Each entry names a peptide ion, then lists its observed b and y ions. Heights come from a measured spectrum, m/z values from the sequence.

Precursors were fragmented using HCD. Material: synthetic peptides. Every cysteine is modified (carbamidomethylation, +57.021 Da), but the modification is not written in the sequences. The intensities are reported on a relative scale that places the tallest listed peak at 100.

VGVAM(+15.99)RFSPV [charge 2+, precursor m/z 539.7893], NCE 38
118.0863 = 3 [y1]
157.0972 = 28 [b2]
215.1390 = 100 [y2]
256.1656 = 9 [b3]
302.1711 = 6 [y3]
303.1739 = 1 [y5²⁺]
474.2381 = 2 [b5]
605.3406 = 7 [y5]
630.3392 = 6 [b6]
752.3760 = 9 [y6]
777.4076 = 3 [b7]
823.4131 = 30 [y7]
864.4396 = 15 [b8]
922.4815 = 5 [y8]
979.5030 = 18 [y9]

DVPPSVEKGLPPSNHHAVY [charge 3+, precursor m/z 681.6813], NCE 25
182.0812 = 11 [y1]
215.1026 = 23 [b2]
281.1496 = 8 [y2]
312.1554 = 7 [b3]
352.1867 = 2 [y3]
489.2456 = 3 [y4]
511.2462 = 60 [y9²⁺]
595.3086 = 2 [b6]
660.3464 = 2 [y12²⁺]
817.9179 = 5 [y15²⁺]
866.4443 = 49 [y16²⁺]
914.9706 = 100 [y17²⁺]
924.4323 = 10 [y8]
1021.4850 = 16 [y9]
1022.5517 = 12 [b10]

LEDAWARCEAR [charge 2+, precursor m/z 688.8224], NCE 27
175.1190 = 16 [y1]
243.1339 = 6 [b2]
246.1561 = 63 [y2]
358.1609 = 6 [b3]
429.1980 = 4 [b4]
474.7271 = 4 [y7²⁺]
510.2456 = 100 [y8²⁺]
535.2293 = 6 [y4]
567.7591 = 44 [y9²⁺]
632.2804 = 3 [y10²⁺]
686.3144 = 2 [b6]
842.4155 = 3 [b7]
1002.4462 = 4 [b8]
1131.4888 = 46 [b9]
1202.5259 = 7 [b10]

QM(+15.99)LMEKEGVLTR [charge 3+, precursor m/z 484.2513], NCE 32
175.1190 = 27 [y1]
195.1290 = 5 [y3²⁺]
276.1013 = 5 [b2]
276.1666 = 32 [y2]
389.1853 = 5 [b3]
389.2507 = 79 [y3]
401.7427 = 26 [y7²⁺]
466.2640 = 16 [y8²⁺]
488.3191 = 17 [y4]
531.7842 = 27 [y9²⁺]
545.3406 = 100 [y5]
588.3263 = 30 [y10²⁺]
649.2684 = 3 [b5]
661.8440 = 6 [y11²⁺]
674.3832 = 75 [y6]
802.4781 = 21 [y7]
931.5208 = 19 [y8]
1062.5612 = 3 [y9]

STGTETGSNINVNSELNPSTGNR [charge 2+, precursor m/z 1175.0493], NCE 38
175.1190 = 17 [y1]
189.0870 = 7 [b2]
246.1084 = 3 [b3]
289.1619 = 3 [y2]
346.1833 = 14 [y3]
347.1561 = 3 [b4]
447.2310 = 11 [y4]
476.1987 = 3 [b5]
534.2631 = 8 [y5]
631.3158 = 100 [y6]
634.2679 = 1 [b7]
721.2999 = 1 [b8]
745.3588 = 32 [y7]
835.3428 = 1 [b9]
858.4428 = 24 [y8]
948.4269 = 1 [b10]
987.4854 = 10 [y9]
1074.5175 = 18 [y10]
1188.5603 = 35 [y11]
1287.6288 = 15 [y12]
1401.6718 = 29 [y13]
1514.7557 = 6 [y14]
1628.7987 = 5 [y15]
1715.8307 = 3 [y16]
1772.8522 = 4 [y17]
1873.8999 = 1 [y18]

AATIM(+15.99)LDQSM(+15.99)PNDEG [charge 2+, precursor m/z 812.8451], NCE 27
143.0815 = 1 [b2]
205.0819 = 2 [y2]
244.1292 = 11 [b3]
320.1089 = 4 [y3]
357.2133 = 5 [b4]
434.1518 = 2 [y4]
504.2487 = 9 [b5]
531.2045 = 100 [y5]
617.3327 = 7 [b6]
678.2399 = 7 [y6]
732.3597 = 9 [b7]
765.2720 = 2 [y7]
860.4182 = 8 [b8]
893.3306 = 3 [y8]
947.4503 = 8 [b9]
1008.3575 = 3 [y9]
1094.4857 = 19 [b10]
1121.4415 = 2 [y10]
1268.4769 = 2 [y11]
1305.5813 = 2 [b12]
1420.6083 = 2 [b13]

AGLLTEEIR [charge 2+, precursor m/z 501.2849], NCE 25
129.0659 = 2 [b2]
175.1190 = 4 [y1]
242.1499 = 51 [b3]
288.2030 = 4 [y2]
324.1716 = 1 [y5²⁺]
355.2340 = 11 [b4]
380.7136 = 8 [y6²⁺]
417.2456 = 7 [y3]
437.2556 = 6 [y7²⁺]
456.2816 = 4 [b5]
465.7664 = 1 [y8²⁺]
546.2882 = 25 [y4]
585.3243 = 1 [b6]
647.3359 = 100 [y5]
714.3668 = 1 [b7]
760.4199 = 47 [y6]
827.4509 = 1 [b8]
873.5040 = 2 [y7]
930.5255 = 2 [y8]

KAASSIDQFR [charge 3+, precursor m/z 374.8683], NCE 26
175.1190 = 15 [y1]
200.1394 = 1 [b2]
225.6266 = 1 [y3²⁺]
271.1765 = 3 [b3]
283.1401 = 2 [y4²⁺]
322.1874 = 22 [y2]
337.1794 = 1 [b7²⁺]
339.6821 = 1 [y5²⁺]
358.2085 = 4 [b4]
445.2405 = 56 [b5]
450.2459 = 47 [y3]
558.3246 = 8 [b6]
565.2729 = 100 [y4]
673.3515 = 3 [b7]
678.3569 = 3 [y5]
801.4101 = 1 [b8]

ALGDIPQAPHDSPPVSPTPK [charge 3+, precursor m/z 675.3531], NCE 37
147.1128 = 17 [y1]
185.1284 = 67 [b2]
242.1499 = 13 [b3]
244.1656 = 100 [y2]
345.2133 = 6 [y3]
357.1768 = 52 [b4]
411.7396 = 2 [y8²⁺]
442.2660 = 28 [y4]
470.2609 = 3 [b5]
529.2980 = 23 [y5]
581.2986 = 20 [y11²⁺]
629.8250 = 21 [y12²⁺]
665.3435 = 8 [y13²⁺]
725.4192 = 8 [y7]
729.3728 = 1 [y14²⁺]
777.8992 = 30 [y15²⁺]
822.4720 = 40 [y8]
834.4412 = 5 [y16²⁺]
909.5040 = 20 [y9]
920.4654 = 4 [y18²⁺]
1024.5310 = 12 [y10]
1161.5898 = 5 [y11]
1258.6426 = 34 [y12]
1329.6797 = 5 [y13]
1554.7911 = 1 [y15]

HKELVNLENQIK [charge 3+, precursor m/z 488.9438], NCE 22
147.1128 = 37 [y1]
260.1969 = 9 [y2]
304.1818 = 29 [b5²⁺]
361.2032 = 12 [b6²⁺]
372.7162 = 15 [y6²⁺]
417.7452 = 32 [b7²⁺]
429.7376 = 20 [y7²⁺]
479.2718 = 33 [y8²⁺]
482.2665 = 36 [b8²⁺]
502.2984 = 49 [y4]
508.2878 = 10 [b4]
603.3173 = 26 [b10²⁺]
607.3562 = 26 [b5]
631.3409 = 100 [y5]
659.8593 = 17 [b11²⁺]
664.3826 = 7 [y11²⁺]
721.3992 = 14 [b6]
744.4250 = 49 [y6]
858.4680 = 42 [y7]

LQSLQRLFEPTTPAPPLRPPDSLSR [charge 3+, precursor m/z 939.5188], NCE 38
175.1190 = 85 [y1]
242.1499 = 39 [b2]
329.1819 = 35 [b3]
462.2671 = 100 [y4]
577.2940 = 14 [y5]
617.8488 = 27 [y11²⁺]
674.3468 = 15 [y6]
701.8937 = 22 [y13²⁺]
726.4257 = 16 [b6]
771.3995 = 56 [y7]
851.4678 = 32 [y16²⁺]
986.5782 = 15 [b8]
989.5233 = 15 [y18²⁺]
1115.6207 = 47 [b9]
1178.1447 = 21 [b21²⁺]
1313.7212 = 15 [b11]

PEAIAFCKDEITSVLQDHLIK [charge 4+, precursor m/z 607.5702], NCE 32
147.1128 = 41 [y1]
187.1441 = 3 [y3²⁺]
227.1026 = 71 [b2]
255.6736 = 8 [y4²⁺]
260.1969 = 23 [y2]
298.1397 = 73 [b3]
313.1870 = 3 [y5²⁺]
373.2809 = 10 [y3]
377.2163 = 7 [y6²⁺]
411.2238 = 38 [b4]
433.7584 = 38 [y7²⁺]
482.2609 = 46 [b5]
510.3398 = 30 [y4]
516.7446 = 11 [b9²⁺]
526.8086 = 9 [y9²⁺]
546.9736 = 4 [y14³⁺]
577.3324 = 13 [y10²⁺]
581.2659 = 50 [b10²⁺]
600.3171 = 4 [y15³⁺]
625.3668 = 52 [y5]
629.3293 = 35 [b6]
633.8745 = 5 [y11²⁺]
637.8079 = 15 [b11²⁺]
673.0189 = 8 [y17³⁺]
685.6666 = 10 [b18³⁺]
688.3317 = 6 [b12²⁺]
710.7136 = 4 [y18³⁺]
731.8478 = 13 [b13²⁺]
734.3927 = 8 [y19³⁺]
753.4254 = 100 [y6]
755.9092 = 6 [y13²⁺]
777.4069 = 4 [y20³⁺]
781.3820 = 3 [b14²⁺]
789.3600 = 14 [b7]
819.9567 = 8 [y14²⁺]
866.5094 = 99 [y7]
899.9720 = 10 [y15²⁺]
965.5778 = 13 [y8]
973.5062 = 4 [y16²⁺]
1009.0248 = 11 [y17²⁺]
1032.4819 = 4 [b9]
1052.6099 = 25 [y9]
1153.6576 = 16 [y10]
1161.5245 = 8 [b10]
1274.6085 = 4 [b11]

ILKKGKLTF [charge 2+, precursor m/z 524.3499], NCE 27
166.0863 = 13 [y1]
227.1754 = 33 [b2]
242.1863 = 8 [b4²⁺]
267.1339 = 35 [y2]
334.7445 = 1 [b6²⁺]
355.2704 = 4 [b3]
380.2180 = 4 [y3]
391.2866 = 7 [b7²⁺]
411.2658 = 95 [y7²⁺]
441.8104 = 92 [b8²⁺]
467.8078 = 81 [y8²⁺]
483.3653 = 7 [b4]
508.3130 = 2 [y4]
540.3868 = 2 [b5]
565.3344 = 37 [y5]
668.4818 = 13 [b6]
693.4294 = 71 [y6]
781.5658 = 26 [b7]
821.5244 = 100 [y7]
882.6135 = 7 [b8]
934.6084 = 18 [y8]

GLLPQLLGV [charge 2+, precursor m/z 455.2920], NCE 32
118.0863 = 50 [y1]
171.1128 = 51 [b2]
175.1077 = 100 [y2]
284.1969 = 22 [b3]
288.1918 = 14 [y3]
509.3082 = 36 [b5]
622.3923 = 35 [b6]
626.3872 = 43 [y6]